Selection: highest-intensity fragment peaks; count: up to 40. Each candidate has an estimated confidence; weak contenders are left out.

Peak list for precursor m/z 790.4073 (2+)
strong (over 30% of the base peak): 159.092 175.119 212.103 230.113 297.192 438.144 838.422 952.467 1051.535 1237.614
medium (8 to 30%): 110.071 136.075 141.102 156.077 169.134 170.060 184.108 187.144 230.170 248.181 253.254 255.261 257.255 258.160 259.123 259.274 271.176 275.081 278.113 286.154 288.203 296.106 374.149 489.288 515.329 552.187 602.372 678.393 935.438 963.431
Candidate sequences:
#1 AGTIWVNC[+57.0215]YNILR (very high)
Modifications: carbamidomethylation on C8
Molecular formula: C71H110N20O19S
Theoretical neutral mass: 1578.7977 Da
Cleavages seen: 9 of 12
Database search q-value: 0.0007
Protein: Omega-crystallin (MGAL_10B023521, A0A8B6GKQ4)
Species: Mytilus galloprovincialis
Residues whose order the peaks leave open: A1-T3, N10-I11
Peaks accounted for: y8 at 1051.54, y7 at 952.47, y9 at 1237.61, imm(W) at 159.09, b3-H2O at 212.10, y1 at 175.12, b3 at 230.11, internal NC[+57.0215]Y at 438.14, y6 at 838.42, internal WV-CO at 258.16, internal NC[+57.0215] at 275.08, imm(Y) at 136.08, y5 at 678.39, y2-NH3 at 271.18, y7-NH3 at 935.44, y2 at 288.20, internal VNC[+57.0215] at 374.15, internal NC[+57.0215]YN at 552.19, y4 at 515.33, internal YN at 278.11, internal WV at 286.15

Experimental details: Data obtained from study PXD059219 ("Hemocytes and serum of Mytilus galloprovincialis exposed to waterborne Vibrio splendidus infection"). The biological material was derived from Mytilus galloprovincialis. Sample details: run type: fraction series; material: hemocytes; tmt mix: 5 control and 5 Vibrio splendidus infected pools; fraction: high pH fraction 5. Proteolysis: trypsin. Data were collected on LTQ Orbitrap Elite.